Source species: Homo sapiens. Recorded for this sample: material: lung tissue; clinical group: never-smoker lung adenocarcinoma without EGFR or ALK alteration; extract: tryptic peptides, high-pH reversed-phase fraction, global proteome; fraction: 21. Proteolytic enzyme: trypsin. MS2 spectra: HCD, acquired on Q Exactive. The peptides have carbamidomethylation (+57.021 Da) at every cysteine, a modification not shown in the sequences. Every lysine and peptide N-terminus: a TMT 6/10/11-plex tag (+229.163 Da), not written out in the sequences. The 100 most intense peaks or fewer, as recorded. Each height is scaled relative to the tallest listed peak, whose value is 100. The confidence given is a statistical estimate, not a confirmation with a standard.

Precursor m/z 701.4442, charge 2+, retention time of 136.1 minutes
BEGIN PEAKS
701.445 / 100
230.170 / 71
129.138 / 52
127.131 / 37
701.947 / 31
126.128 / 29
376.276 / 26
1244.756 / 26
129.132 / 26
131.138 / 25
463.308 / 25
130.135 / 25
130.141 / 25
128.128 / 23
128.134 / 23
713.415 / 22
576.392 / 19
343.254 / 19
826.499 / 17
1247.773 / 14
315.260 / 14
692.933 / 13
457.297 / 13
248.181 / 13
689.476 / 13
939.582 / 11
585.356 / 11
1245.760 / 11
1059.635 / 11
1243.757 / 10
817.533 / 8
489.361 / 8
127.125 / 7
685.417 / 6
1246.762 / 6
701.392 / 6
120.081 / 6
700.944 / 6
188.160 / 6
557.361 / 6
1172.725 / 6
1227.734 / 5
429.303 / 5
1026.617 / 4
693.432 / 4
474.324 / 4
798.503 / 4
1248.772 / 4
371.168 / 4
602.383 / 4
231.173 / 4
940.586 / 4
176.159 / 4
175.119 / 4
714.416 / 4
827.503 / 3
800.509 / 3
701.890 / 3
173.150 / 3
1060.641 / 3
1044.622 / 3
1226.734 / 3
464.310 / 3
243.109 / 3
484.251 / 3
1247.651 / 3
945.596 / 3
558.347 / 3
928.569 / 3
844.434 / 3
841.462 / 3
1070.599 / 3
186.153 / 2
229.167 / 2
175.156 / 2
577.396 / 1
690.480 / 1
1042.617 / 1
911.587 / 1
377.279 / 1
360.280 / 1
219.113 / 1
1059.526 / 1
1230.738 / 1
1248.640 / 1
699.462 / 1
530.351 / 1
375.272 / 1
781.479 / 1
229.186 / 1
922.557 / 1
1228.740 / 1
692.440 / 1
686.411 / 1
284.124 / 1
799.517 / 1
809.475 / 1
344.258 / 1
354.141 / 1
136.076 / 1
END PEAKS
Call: LNQQLLSK
Reliability: 99%
Also possible: none
Mods: only the fixed ones
Formula: C57[13C]8H114N14[15N]2O17
Mass error: -1.3 ppm
Matched intensity: 80%
Bonds covered: 7 of 7
Source protein: Golgin subfamily B member 1 (GOLGB1, Q14789)
Precursor neutral mass: 1400.874 Da
Stretches of unproven order: none
Fragment assignments:
reporter 126.128
reporter 127.125
reporter 127.131
reporter 128.128
reporter 128.134
reporter 129.132
reporter 129.138
reporter 130.135
reporter 130.141
reporter 131.138
cleaved tag 230.170
cleaved tag iso1 231.173
int. NQ 243.109
a1 315.260
b1 343.254
b1 iso1 344.258
int. NQQ 371.168
y1 376.276
y1 iso1 377.279
a2 429.303
b2 457.297
y2 463.308
y2 iso1 464.310
int. NQQL 484.251
a3 557.361
y3 576.392
y3 iso1 577.396
b3 585.356
a4 685.417
y4 689.476
y4 iso1 690.480
precursor-H2O++ 692.440
precursor-NH3++ 692.933
precursor-NH3++ iso1 693.432
precursor++ 701.445
precursor++ iso1 701.947
b4 713.415
b4 iso1 714.416
a5 798.503
y5-H2O 799.517
y5-NH3 800.509
b5-NH3 809.475
y5 817.533
b5 826.499
b5 iso1 827.503
a6 911.587
b6-NH3 922.557
y6-NH3 928.569
b6 939.582
b6 iso1 940.586
y6 945.596
b7 1026.617
y7-NH3 1042.617
y7 1059.635
y7 iso1 1060.641
Probably co-isolated: LNTPGELCIR (2+, m/z 701.39): y1 175.119, b3 558.347, b6 841.462, y7 844.434, y9 1059.526